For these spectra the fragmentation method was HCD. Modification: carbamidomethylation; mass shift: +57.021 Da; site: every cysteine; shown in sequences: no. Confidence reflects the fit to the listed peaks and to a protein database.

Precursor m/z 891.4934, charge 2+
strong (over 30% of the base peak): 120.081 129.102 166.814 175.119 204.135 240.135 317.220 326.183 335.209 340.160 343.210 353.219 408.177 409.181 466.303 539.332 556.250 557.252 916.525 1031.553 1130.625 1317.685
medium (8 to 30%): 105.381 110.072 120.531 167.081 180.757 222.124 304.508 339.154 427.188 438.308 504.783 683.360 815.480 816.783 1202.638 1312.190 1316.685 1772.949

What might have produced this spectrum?
[-17.0265]-QKLLDAVDTYIPVPAR
Confidence in the match: 0.99

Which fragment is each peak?
539.332 → y5
916.525 → y8
240.135 → b2
353.219 → b3
335.209 → b3-H2O
343.210 → y3
1031.553 → y9
326.183 → y3-NH3
175.119 → y1
466.303 → b4
1317.685 → y12 isotope
1130.625 → y10
222.124 → b2-H2O
1316.685 → y12
438.308 → a4
815.480 → y7

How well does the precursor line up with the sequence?
The error is 0.0 ppm relative to the theoretical m/z of 891.4934.

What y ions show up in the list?
y1, y3, y5, y7, y8, y9, y10 and y12.

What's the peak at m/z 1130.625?
The signal at m/z 1130.625 corresponds to y10, namely the last 10 residues (VDTYIPVPAR), charge 1+.

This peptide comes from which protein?
Elongation factor Tu, mitochondrial (TUFM, P49411), residues 240 to 255.